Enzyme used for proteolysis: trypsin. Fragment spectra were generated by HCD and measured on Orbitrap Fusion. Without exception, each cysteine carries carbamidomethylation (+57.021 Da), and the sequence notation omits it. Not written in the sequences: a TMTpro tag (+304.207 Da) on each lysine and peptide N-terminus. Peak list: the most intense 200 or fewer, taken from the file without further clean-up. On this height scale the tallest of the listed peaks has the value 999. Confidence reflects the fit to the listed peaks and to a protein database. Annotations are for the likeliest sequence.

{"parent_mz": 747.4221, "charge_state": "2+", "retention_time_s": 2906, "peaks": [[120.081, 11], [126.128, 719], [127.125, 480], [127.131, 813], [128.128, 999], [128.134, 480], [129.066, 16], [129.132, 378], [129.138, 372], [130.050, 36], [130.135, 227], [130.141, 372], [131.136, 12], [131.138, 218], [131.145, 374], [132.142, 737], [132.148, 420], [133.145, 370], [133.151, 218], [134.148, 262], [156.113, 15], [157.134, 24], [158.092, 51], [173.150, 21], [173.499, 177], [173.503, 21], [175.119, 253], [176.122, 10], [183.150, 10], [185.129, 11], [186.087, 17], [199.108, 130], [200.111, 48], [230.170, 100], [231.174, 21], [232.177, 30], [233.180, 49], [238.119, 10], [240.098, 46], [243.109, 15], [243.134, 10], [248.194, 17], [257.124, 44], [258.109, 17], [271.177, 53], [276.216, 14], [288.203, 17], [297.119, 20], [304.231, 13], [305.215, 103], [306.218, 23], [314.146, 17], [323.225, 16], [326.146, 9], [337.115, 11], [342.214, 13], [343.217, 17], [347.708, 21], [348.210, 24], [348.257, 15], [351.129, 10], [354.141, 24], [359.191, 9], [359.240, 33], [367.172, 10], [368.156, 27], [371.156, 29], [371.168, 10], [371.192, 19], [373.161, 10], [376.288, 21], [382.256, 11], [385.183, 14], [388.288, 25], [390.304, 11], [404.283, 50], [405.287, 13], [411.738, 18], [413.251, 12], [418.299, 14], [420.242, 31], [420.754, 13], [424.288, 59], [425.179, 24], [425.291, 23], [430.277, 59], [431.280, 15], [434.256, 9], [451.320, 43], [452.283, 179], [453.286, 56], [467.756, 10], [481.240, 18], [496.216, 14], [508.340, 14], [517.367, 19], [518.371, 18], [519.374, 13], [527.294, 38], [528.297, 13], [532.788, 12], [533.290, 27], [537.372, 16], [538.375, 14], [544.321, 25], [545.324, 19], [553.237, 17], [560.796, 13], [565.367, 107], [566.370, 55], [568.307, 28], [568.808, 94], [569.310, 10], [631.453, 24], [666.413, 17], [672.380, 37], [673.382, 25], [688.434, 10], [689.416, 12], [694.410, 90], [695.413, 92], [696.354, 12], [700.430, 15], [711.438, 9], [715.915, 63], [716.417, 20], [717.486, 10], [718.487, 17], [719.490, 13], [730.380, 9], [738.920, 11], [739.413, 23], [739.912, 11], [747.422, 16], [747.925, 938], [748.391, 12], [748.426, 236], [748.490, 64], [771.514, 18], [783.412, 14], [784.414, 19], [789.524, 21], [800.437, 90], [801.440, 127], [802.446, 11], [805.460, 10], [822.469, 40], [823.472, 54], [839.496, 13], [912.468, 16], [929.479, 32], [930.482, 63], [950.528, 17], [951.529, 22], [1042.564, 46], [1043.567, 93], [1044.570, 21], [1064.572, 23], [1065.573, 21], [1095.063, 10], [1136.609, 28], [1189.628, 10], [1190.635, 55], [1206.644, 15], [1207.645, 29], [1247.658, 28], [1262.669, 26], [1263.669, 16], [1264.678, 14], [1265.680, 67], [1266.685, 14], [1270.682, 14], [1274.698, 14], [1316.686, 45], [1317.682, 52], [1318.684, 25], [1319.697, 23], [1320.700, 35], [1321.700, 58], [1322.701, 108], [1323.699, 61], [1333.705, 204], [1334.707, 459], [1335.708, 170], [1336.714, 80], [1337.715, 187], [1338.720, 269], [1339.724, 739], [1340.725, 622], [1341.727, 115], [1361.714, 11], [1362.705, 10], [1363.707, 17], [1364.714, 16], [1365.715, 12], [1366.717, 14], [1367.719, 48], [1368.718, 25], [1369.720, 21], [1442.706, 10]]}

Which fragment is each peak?
175.119 y1 +R, 288.203 y2 +L, 359.240 y3 +A, 430.277 y4 +A, 544.321 y5 +N, 672.380 y6 +Q, 800.437 y7 +Q, 929.479 y8 +E, 1042.564 y9 +L, 452.283 b1 +F, 565.367 b2 +L, 694.410 b3 +E, 822.469 b4 +Q, 950.528 b5 +Q, 1064.572 b6 +N, 1206.644 b8 +AA, 158.092 y1-NH3, 271.177 y2-NH3, 342.214 y3-NH3, 413.251 y4-NH3, 527.294 y5-NH3, 783.412 y7-NH3, 1189.628 b8-NH3, 424.288 a1, 537.372 a2, 666.413 a3, 747.422 p^2, 257.124 int(NAA), 314.146 int(QNA), 371.168 int(QQN), 371.192 int(LEQ), 385.183 int(QNAA), 120.081 immonium F, 305.215 intact tag, 126.128 reporter ion, 127.125 reporter ion, 127.131 reporter ion, 128.128 reporter ion, 128.134 reporter ion, 129.132 reporter ion, 129.138 reporter ion, 130.135 reporter ion, 130.141 reporter ion, 131.136 reporter ion, 131.138 reporter ion, 131.145 reporter ion, 132.142 reporter ion, 132.148 reporter ion, 133.145 reporter ion, 133.151 reporter ion, 134.148 reporter ion, 176.122 y1 M+1, 306.218 intact tag M+1, 425.291 a1 M+1, 431.280 y4 M+1, 453.286 b1 M+1, 528.297 y5-NH3 M+1, 566.370 b2 M+1, 673.382 y6 M+1, 1065.573 b6 M+1

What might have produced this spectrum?
FLEQQNAALR, 99%

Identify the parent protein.
Peripherin (Prph, P21807), residues 114 to 123 (shared; other genes: 1).